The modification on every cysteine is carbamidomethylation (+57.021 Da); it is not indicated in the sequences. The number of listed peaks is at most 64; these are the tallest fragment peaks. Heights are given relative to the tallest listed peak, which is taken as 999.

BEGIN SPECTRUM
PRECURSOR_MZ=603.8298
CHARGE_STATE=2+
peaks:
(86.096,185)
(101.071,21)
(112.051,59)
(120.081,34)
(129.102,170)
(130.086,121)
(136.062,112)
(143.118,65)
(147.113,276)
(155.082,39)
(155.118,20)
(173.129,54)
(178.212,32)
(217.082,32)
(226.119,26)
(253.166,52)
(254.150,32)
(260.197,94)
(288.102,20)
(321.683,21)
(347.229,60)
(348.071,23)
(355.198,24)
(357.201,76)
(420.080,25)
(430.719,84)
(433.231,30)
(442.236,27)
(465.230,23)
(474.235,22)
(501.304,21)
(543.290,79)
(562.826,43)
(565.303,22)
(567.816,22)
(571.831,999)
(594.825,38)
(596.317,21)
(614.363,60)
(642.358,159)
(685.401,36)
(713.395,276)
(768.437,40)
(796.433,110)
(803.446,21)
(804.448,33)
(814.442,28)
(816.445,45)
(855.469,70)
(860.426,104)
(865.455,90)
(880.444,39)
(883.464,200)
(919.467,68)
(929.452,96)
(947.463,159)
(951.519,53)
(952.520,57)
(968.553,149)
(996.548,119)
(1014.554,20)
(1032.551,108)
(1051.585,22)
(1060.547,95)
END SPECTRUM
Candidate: SEIKRN(deam)MSLK
Certainty: 99%
Modified residues: deamidation on N6; Molecular formula: C50H91N15O17S; Mass error: +1.0 ppm; Measured neutral mass: 1205.645 Da; Residues whose order the peaks leave open: S1-E2, I3-R5, N6-M7
Assigned peaks:
| m/z | ion |
|---|---|
| 147.113 | y1 |
| 260.197 | y2 |
| 347.229 | y3 |
| 217.082 | b2 |
| 614.363 | b5 |
| 860.426 | b7 |
| 430.719 | b7²⁺ |
| 947.463 | b8 |
| 474.235 | b8²⁺ |
| 1060.547 | b9 |
| 129.102 | y1-H2O |
| 130.086 | y1-NH3 |
| 929.452 | b8-H2O |
| 465.230 | b8-H2O²⁺ |
| 919.467 | a8 |
| 1032.551 | a9 |
| 594.825 | parent-H2O²⁺ |
| 86.096 | Imm-L/I |

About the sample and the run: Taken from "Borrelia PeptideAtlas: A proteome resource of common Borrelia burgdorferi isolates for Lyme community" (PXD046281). Organism(s): Borreliella burgdorferi. Sample details: run type: fraction series; strain: B31-5A4; extract: total proteome, high pH reversed-phase fractionation; fraction: fraction 4.